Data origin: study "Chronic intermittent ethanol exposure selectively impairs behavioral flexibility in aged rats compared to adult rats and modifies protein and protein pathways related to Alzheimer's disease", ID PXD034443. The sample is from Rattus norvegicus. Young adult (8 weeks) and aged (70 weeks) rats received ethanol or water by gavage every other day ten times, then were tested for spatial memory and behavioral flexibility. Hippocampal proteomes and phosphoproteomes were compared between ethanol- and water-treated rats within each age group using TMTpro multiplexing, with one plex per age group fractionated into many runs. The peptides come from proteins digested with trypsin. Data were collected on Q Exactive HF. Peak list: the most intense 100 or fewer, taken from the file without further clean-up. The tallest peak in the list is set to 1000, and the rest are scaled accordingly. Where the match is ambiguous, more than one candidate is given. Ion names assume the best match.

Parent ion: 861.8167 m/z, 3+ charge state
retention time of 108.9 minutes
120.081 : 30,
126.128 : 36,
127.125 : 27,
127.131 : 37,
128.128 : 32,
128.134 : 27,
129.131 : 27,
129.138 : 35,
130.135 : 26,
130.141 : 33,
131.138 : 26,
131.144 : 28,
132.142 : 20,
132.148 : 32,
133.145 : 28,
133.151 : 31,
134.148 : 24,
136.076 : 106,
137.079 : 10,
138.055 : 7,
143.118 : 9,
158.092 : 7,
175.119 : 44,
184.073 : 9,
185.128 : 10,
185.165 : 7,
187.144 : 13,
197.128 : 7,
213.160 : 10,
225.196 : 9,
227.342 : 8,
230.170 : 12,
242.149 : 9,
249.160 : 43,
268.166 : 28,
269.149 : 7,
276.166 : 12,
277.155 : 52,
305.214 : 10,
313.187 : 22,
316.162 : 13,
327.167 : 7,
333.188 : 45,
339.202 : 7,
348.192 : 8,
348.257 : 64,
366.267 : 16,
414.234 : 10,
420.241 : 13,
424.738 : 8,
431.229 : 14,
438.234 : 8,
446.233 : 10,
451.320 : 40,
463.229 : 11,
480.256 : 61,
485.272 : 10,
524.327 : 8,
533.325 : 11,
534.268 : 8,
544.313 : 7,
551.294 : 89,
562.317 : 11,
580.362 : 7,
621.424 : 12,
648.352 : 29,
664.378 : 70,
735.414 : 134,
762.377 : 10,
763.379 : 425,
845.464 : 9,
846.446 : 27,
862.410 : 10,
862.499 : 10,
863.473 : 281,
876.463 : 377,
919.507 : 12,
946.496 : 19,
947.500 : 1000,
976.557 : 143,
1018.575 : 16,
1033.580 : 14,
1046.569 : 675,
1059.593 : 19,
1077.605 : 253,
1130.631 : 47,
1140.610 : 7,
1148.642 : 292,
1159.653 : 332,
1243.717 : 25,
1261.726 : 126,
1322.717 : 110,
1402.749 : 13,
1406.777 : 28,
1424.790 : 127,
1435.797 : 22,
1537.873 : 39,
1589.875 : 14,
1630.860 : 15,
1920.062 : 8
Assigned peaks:
175.119: y1 +R
276.166: y2 +T
333.188: y3 +G
480.256: y4 +F
551.294: y5 +A
664.378: y6 +I
735.414: y7 +A
863.473: y8 +Q
976.557: y9 +I
1077.605: y10 +T
1148.642: y11 +A
1261.726: y12 +L
1424.790: y13 +Y
1537.873: y14 +L
420.241: b1 +[+304.2071]-D
533.325: b2 +L
648.352: b3 +D
763.379: b4 +D
876.463: b5 +L
947.500: b6 +A
1046.569: b7 +V
1159.653: b8 +L
1322.717: b9 +Y
1435.797: b10 +L
1920.062: b15
158.092: y1-NH3
316.162: y3-NH3
463.229: y4-NH3
534.268: y5-NH3
845.464: y8-H2O
846.446: y8-NH3
1059.593: y10-H2O
1130.631: y11-H2O
1243.717: y12-H2O
1406.777: y13-H2O
1589.875: b12-H2O
919.507: a6
1018.575: a7
185.128: int LA
185.165: int VL-CO
213.160: int VL
242.149: int IQ
249.160: int LY-CO
277.155: int LY
313.187: int IQA
348.192: int YLA
414.234: int ATIQ
120.081: imm. F
136.076: imm. Y
305.214: intact tag
126.128: reporter ion
127.125: reporter ion
127.131: reporter ion
128.128: reporter ion
128.134: reporter ion
129.131: reporter ion
129.138: reporter ion
130.135: reporter ion
130.141: reporter ion
131.138: reporter ion
131.144: reporter ion
132.142: reporter ion
132.148: reporter ion
133.145: reporter ion
133.151: reporter ion
134.148: reporter ion
137.079: imm. Y M+1
Putative peptide: [+304.2071]-DLDDLAVLYLATIQAIAFGTR
How sure: 0.99
Not ruled out: none close
Mods: a TMTpro tag on the N-terminus; Chemical formula: C112[13C]7H192N26[15N]2O35; Calculated mass: 2582.4280 Da; Error: +0.1 ppm; Bonds covered: 20 of 20; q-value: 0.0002; Protein match: FGGY carbohydrate kinase domain-containing protein (Fggy, F1LSP9); Taxon: Rattus norvegicus